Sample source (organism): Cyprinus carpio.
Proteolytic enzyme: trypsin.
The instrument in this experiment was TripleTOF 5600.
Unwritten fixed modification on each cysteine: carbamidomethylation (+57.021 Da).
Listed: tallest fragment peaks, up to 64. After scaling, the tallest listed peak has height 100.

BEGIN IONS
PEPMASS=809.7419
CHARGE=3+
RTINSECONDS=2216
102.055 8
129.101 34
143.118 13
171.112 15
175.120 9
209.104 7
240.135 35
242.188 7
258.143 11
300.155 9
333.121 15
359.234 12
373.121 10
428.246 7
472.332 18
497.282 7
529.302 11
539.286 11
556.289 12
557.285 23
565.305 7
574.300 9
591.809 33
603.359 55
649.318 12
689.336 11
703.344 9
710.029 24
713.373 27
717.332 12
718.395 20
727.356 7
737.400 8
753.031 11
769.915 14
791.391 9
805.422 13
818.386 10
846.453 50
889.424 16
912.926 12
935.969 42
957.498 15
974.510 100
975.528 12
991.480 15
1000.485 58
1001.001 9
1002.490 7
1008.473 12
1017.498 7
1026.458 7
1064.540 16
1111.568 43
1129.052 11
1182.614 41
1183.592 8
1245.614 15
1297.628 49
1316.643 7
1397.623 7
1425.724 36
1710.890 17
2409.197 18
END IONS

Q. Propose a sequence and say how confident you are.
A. GLEKECTALKDAHQQDMIALR
Est. probability: 99%
Not ruled out: -

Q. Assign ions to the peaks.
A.
  974.51 y8
  1000.49 y17(2+)
  603.36 y5
  846.45 y7
  1297.63 y11
  1111.57 y9
  935.97 y16(2+)
  1182.61 y10
  1425.72 y12
  240.14 internal EK-H2O
  591.81 y10(2+)
  713.37 y12(2+)
  710.03 y18(3+)
  557.29 b5
  718.40 y6
  472.33 y4
  1710.89 y15
  889.42 b8
  1064.54 y18(2+)
  957.50 y8-NH3
  171.11 b2
  333.12 internal CTA
  991.48 y17-H2O(2+)
  1245.61 b11
  769.92 y13(2+)
  143.12 a2
  805.42 y14(2+)
  717.33 b6
  556.29 y9(2+)
  359.23 y3
  912.93 b16(2+)
  649.32 y11(2+)
  258.14 internal EK
  1129.05 y19(2+)
  539.29 b5-H2O
  818.39 b7
  175.12 y1
  300.16 b3
  791.39 b14(2+)
  102.06 imm. E
  428.25 b4
  1316.64 b12
  209.10 internal AH
  727.36 b13(2+)
  1002.49 b9
  242.19 internal LK